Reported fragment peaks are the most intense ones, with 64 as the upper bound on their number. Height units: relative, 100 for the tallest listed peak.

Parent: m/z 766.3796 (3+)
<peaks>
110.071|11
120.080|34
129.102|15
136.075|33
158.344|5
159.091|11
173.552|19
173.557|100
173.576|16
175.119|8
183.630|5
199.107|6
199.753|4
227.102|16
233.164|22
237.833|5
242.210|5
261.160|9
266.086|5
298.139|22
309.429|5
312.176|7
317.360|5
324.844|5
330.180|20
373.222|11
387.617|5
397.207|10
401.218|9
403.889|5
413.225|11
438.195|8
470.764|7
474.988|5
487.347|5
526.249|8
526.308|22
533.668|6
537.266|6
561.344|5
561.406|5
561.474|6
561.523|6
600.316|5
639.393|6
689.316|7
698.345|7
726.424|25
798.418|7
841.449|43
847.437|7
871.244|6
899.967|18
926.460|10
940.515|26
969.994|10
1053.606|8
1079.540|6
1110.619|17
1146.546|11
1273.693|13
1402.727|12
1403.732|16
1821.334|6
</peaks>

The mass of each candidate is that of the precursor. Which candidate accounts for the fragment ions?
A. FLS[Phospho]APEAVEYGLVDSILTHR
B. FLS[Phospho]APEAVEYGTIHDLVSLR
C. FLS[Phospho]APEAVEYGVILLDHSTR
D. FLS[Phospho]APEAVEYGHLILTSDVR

Choice A, FLS[Phospho]APEAVEYGLVDSILTHR.

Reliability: almost certain, 99%
Assigned peaks: 110.071: imm(H), 120.080: imm(F), 136.075: imm(Y), 175.119: y1, 199.107: internal PE-28, 227.102: internal PE, 233.164: a2, 261.160: b2, 298.139: internal APE, 312.176: y2, 330.180: b3-98, 397.207: internal PEAV, 401.218: b4-98, 413.225: y3, 470.764: y8(2+), 526.249: internal PEAVE, 526.308: y4, 639.393: y5, 689.316: internal PEAVEY, 698.345: b7-98, 726.424: y6, 841.449: y7, 899.967: y16(2+), 926.460: b9-98, 940.515: y8, 969.994: y18-98(2+), 1053.606: y9, 1110.619: y10, 1146.546: b11-98, 1273.693: y11, 1402.727: y12, 1403.732: y12 iso1